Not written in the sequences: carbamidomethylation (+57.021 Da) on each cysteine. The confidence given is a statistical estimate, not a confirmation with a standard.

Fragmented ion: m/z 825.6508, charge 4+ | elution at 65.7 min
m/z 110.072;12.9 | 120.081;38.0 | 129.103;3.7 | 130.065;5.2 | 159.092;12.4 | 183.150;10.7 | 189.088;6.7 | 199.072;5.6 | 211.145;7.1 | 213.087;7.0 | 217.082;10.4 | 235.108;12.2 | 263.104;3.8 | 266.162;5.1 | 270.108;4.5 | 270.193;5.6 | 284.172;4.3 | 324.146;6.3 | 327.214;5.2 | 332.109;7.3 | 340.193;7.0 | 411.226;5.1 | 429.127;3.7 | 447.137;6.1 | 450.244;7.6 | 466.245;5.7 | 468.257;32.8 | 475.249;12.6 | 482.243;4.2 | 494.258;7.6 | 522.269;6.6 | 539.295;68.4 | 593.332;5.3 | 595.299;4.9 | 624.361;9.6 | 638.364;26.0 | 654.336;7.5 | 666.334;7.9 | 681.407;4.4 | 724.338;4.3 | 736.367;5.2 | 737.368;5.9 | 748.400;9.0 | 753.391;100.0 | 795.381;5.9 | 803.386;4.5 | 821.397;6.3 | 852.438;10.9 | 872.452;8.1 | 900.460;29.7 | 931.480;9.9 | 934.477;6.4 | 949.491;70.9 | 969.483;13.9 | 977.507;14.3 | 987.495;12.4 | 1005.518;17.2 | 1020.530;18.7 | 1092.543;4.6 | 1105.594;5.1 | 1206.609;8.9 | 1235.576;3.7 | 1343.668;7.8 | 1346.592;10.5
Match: RLGPDVDFSEDDPLEATVHWAPPTWPSHK - very high
Error: +1.7 ppm
Bonds covered: 16 of 28
Protein match: Interleukin-27 receptor subunit alpha (IL27RA, Q6UWB1)
Organism: Homo sapiens
What each peak is: 110.072 imm(H) | 120.081 imm(F) | 129.103 y1-H2O | 159.092 imm(W) | 183.150 int. PL-CO | 189.088 int. SE-CO | 199.072 int. SE-H2O | 211.145 int. PL | 213.087 int. PD | 217.082 int. SE | 235.108 int. FS | 263.104 int. DF | 266.162 y2-H2O | 270.108 int. GPD | 270.193 b2 | 284.172 y2 | 324.146 int. HW | 327.214 b3 | 332.109 int. SED | 411.226 int. PLEA | 447.137 int. SEDD | 450.244 y4-H2O | 466.245 y8-H2O++ | 468.257 y4 | 475.249 y8++ | 482.243 int. PPTW | 522.269 b5-NH3 | 539.295 b5 | 595.299 y10-NH3++ | 638.364 b6 | 654.336 y5 | 736.367 b7-NH3 | 737.368 y6-H2O | 753.391 b7 | 821.397 p-NH3++++ | 852.438 y7 | 900.460 b8 | 931.480 y8-H2O | 949.491 y8 | 969.483 b9-H2O | 977.507 y17++ | 987.495 b9 | 1020.530 y9 | 1206.609 y10 | 1343.668 y11 | 1346.592 b12

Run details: Species of origin: Homo sapiens. The peptide ions were fragmented by HCD.